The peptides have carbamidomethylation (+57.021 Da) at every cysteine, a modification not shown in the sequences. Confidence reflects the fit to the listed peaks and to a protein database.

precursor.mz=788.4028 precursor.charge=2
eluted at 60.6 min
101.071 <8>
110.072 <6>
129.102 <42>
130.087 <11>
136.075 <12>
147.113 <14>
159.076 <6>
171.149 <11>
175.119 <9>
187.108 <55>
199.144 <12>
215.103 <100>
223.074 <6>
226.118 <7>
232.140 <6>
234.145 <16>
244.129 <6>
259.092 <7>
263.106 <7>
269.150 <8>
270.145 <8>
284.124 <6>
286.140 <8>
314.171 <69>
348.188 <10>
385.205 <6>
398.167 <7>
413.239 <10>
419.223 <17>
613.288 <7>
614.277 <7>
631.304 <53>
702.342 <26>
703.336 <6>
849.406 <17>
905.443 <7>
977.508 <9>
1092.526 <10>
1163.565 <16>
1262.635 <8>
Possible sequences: {"DVVVADKFAPDANSK": 0.99}
Chemical formula: C69H110N18O24
Theoretical neutral mass: 1574.7940 Da
Error: -1.9 ppm
Source protein: Phosphoglycerate kinase 1, chloroplastic (PGK1, Q9LD57)
Location: 345-359
Species: Arabidopsis thaliana
Measured neutral mass: 1574.791 Da
Specificity: one end was not made by the enzyme
Residues the ladder does not order: D1-V2, P10-D11
What each peak is: 129.102 = y1-H2O | 130.087 = y1-NH3 | 147.113 = y1 | 171.149 = int(VV-CO) | 187.108 = a2 | 199.144 = int(VV) | 215.103 = b2 | 234.145 = y2 | 244.129 = int(DK) | 284.124 = int(APD) | 286.140 = int(VAD) | 314.171 = b3 | 348.188 = y3 | 398.167 = int(PDAN) | 413.239 = b4 | 419.223 = y4 | 613.288 = y6-H2O | 614.277 = y6-NH3 | 631.304 = y6 | 702.342 = y7 | 849.406 = y8 | 977.508 = y9 | 1092.526 = y10 | 1163.565 = y11 | 1262.635 = y12

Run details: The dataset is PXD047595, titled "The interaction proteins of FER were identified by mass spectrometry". The sample was prepared from Arabidopsis thaliana. Conditions of this sample: genotype: FER-GFP transgenic; treatment: FER-GFP pull-down. The protease used was trypsin. The instrument in this experiment was Q Exactive Plus; ions were fragmented by HCD.